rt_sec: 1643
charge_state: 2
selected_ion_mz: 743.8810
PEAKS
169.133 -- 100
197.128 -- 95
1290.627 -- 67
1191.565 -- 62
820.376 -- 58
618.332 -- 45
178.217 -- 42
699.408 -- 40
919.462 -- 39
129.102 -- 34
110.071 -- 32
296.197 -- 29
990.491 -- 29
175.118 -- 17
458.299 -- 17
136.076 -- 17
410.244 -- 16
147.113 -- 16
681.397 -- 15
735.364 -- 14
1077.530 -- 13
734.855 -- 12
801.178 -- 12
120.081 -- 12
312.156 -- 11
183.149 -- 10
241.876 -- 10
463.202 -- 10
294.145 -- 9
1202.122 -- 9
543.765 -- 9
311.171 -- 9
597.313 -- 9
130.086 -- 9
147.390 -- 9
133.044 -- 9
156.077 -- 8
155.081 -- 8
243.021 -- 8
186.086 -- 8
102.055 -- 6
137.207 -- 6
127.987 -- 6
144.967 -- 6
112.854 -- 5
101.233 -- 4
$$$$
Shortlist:
* PVVNSAVSDC(cam)PTLK	99%
Mods: carbamidomethylation on C10
Elemental formula: C63H107N17O22S
Calculated monoisotopic mass: 1485.7497 Da
Bond coverage: 9 of 13
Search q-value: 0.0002
Precursor neutral mass: 1485.747 Da
Matched peaks:
mz,ion
129.10,y1-H2O
130.09,y1-NH3
133.04,immonium C(cam)
147.11,y1
169.13,a2
197.13,b2
296.20,b3
410.24,b4
458.30,y4
618.33,y5
734.86,p-H2O++
735.36,p-NH3++
820.38,y7
919.46,y8
990.49,y9
1077.53,y10
1191.57,y11
1290.63,y12

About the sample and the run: Instrument: Orbitrap Fusion ETD (fragmentation by HCD). Material: synthetic peptides.